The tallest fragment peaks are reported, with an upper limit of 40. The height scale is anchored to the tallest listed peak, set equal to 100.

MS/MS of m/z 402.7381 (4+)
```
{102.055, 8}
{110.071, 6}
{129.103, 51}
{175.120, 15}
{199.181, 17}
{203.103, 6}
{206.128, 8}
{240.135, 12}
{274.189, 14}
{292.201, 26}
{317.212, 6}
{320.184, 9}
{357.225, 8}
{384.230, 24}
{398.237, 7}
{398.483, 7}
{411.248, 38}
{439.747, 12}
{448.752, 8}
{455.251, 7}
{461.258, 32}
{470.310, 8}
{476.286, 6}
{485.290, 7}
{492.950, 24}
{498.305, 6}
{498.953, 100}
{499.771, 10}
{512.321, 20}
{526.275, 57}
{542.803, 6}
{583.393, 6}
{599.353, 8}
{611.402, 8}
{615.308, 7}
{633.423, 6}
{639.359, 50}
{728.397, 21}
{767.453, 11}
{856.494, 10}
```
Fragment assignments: 175.120 [y(1) +R]; 274.189 [y(2) +V]; 411.248 [y(3) +H]; 206.128 [y(3)(2+)]; 526.275 [y(4) +S(fo)]; 639.359 [y(5) +I]; 320.184 [y(5)(2+)]; 767.453 [y(6) +K]; 384.230 [y(6)(2+)]; 448.752 [y(7)(2+) +E]; 461.258 [y(11)(3+)]; 498.953 [y(12)(3+) +I]; 512.321 [b(4)]; 485.290 [b(8)(2+)]; 599.353 [b(10)(2+) +IS(fo)]; 439.747 [y(7)-18(2+)]; 476.286 [b(8)-18(2+)]; 199.181 [a(2)]; 398.237 [precursor-18(4+)]; 398.483 [precursor-17(4+)]; 498.305 [internal IREV]; 102.055 [Imm-E]; 110.071 [Imm-H]
Rank 1: LIREVTEKIS(fo)HVR
Reliability: good, 90%
Modified residues: formylation on S10
Monoisotopic mass: 1606.9155 Da
Share of listed intensity explained: 68%
Backbone bonds with an ion: 10 of 12
Observed mass: 1606.923 Da
Stretches of unproven order: R3-E4, V5-T6

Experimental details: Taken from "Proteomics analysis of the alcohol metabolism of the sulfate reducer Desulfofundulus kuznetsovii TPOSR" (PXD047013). Sample source (organism): Desulfofundulus sp. TPOSR. Experimental condition: strain: TPOSR (DSM 110707); genome: GCF_011393055.1; material: cells; treatment: lactate (20 mM) as electron donor; time: mid-exponential phase. Enzyme used for proteolysis: trypsin. Precursors were fragmented using HCD; instrument: Orbitrap Exploris 480.